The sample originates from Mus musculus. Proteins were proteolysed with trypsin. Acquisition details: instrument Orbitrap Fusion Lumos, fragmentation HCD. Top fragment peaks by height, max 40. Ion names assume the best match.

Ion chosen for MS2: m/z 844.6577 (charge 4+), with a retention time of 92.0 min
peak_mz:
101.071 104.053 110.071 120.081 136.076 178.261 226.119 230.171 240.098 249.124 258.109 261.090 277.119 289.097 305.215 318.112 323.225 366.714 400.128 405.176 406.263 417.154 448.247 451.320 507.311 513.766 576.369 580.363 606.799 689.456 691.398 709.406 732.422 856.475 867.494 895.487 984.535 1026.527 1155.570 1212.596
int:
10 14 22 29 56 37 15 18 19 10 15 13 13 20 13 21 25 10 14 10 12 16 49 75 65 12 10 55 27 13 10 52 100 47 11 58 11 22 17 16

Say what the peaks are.
y1 = 451.320 | y2 = 580.363 | y3 = 709.406 | y4 = 856.475 | y5 = 984.535 | b1 = 406.263 | b2 = 507.311 | b4 = 732.422 | b5 = 895.487 | b6 = 1026.527 | b7 = 1155.570 | b8 = 1212.596 | y3-H2O = 691.398 | a3 = 576.369 | a5 = 867.494 | int(PQ) = 226.119 | int(EQ-H2O) = 240.098 | int(FE-CO) = 249.124 | int(EQ) = 258.109 | int(ME) = 261.090 | int(FE) = 277.119 | int(QC[Carbamidomethyl]) = 289.097 | int(MEG) = 318.112 | int(FEQ) = 405.176 | int(QC[Carbamidomethyl]Q) = 417.154 | imm(Q) = 101.071 | imm(M) = 104.053 | imm(F) = 120.081 | imm(Y) = 136.076 | tag ion = 305.215

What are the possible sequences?
[TMTpro]-TTPQYMEGMEQVFEQC[Carbamidomethyl]QQFEEK[TMTpro]
Reliability: probable, 90%
Lower-ranked matches: none in contention

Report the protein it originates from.
Protein kinase C and casein kinase substrate in neurons protein 1 (Pacsin1, Q61644), residues 216 to 237.